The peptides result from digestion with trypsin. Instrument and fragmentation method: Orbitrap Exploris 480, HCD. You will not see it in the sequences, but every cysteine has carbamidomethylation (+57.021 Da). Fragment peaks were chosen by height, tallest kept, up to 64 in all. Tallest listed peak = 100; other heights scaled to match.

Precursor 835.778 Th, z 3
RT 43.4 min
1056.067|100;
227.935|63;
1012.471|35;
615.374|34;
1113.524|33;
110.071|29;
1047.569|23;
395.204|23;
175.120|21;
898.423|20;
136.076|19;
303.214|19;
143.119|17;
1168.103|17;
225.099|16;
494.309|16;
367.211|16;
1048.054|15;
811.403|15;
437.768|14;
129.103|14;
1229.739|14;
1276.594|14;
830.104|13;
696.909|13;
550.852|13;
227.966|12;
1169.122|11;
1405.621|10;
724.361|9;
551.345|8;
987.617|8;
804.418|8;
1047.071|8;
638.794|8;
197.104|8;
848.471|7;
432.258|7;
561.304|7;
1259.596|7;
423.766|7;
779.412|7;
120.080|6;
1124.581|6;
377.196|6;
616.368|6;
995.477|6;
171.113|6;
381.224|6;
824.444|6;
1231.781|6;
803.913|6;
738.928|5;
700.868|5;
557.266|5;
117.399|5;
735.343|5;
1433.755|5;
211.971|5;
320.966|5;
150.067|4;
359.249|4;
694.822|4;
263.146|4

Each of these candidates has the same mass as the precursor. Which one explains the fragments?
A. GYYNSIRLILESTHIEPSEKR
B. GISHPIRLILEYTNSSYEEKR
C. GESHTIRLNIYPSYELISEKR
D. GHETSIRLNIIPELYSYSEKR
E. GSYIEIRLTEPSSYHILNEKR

Answer: B

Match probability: 0.99
Fragment matches:
175.120  y1
303.214  y2
432.258  y3
561.304  y4
724.361  y5
811.403  y6
898.423  y7
1012.471  y8
1113.524  y9
557.266  y9^2
1276.594  y10
638.794  y10^2
1405.621  y11
1056.067  y17^2
1124.581  y18^2
1168.103  y19^2
171.113  b2
395.204  b4
381.224  b7^2
437.768  b8^2
987.617  b9
494.309  b9^2
550.852  b10^2
1229.739  b11
615.374  b11^2
696.909  b12^2
1047.071  y17-H2O^2
377.196  b4-H2O
738.928  b13-NH3^2
143.119  a2
367.211  a4
830.104  precursor-NH3^3
197.104  int SH-CO
225.099  int SH
110.071  immonium H
136.076  immonium Y